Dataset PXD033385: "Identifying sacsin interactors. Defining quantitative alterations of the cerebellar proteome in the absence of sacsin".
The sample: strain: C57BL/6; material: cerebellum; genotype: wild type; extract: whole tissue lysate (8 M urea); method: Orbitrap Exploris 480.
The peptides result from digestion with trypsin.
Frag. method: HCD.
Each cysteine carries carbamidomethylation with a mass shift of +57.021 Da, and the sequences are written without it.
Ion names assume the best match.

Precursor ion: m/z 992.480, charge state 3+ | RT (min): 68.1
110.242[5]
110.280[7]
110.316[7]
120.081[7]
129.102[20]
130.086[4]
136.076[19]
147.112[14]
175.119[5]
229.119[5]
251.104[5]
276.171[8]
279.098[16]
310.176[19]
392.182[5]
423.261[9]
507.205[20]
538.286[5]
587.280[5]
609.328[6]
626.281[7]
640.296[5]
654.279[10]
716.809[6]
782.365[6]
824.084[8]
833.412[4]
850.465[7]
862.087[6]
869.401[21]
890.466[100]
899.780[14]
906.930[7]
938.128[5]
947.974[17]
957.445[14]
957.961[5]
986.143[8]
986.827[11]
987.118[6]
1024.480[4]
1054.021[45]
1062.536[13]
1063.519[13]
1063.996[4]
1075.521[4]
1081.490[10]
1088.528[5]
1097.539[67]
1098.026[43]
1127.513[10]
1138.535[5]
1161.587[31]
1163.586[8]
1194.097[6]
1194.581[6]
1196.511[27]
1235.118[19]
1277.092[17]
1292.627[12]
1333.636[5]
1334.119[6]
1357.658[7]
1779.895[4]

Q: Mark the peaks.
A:
147.112  y1 +K
310.176  y2 +Y
423.261  y3 +L
538.286  y4 +D
609.328  y5 +A
850.465  y7 +QL
1062.536  y9 +PD
1163.586  y10 +T
1779.895  y15
890.466  y15++
947.974  y16++ +D
1054.021  y18++ +PD
1097.539  y19++ +S
1161.587  y20++ +K
1235.118  y21++ +F
1292.627  y22++ +D
862.087  y22+++
899.780  y23+++ +L
938.128  y24+++ +D
279.098  b2 +YD
392.182  b3 +L
507.205  b4 +D
654.279  b5 +F
782.365  b6 +K
869.401  b7 +S
1081.490  b9 +PD
1196.511  b10 +D
906.930  b15++
957.445  b16++ +T
1127.513  b19++ +PDQ
1277.092  b22++ +LAD
1333.636  b23++ +L
129.102  y1-H2O
130.086  y1-NH3
833.412  y14-NH3++
1088.528  y19-H2O++
251.104  a2
626.281  a5
229.119  int. DL
276.171  int. FK
640.296  int. PDQLAD
120.081  imm. F
136.076  imm. Y

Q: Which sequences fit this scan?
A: YDLDFKSPDDPSRYITPDQLADLYK [confident]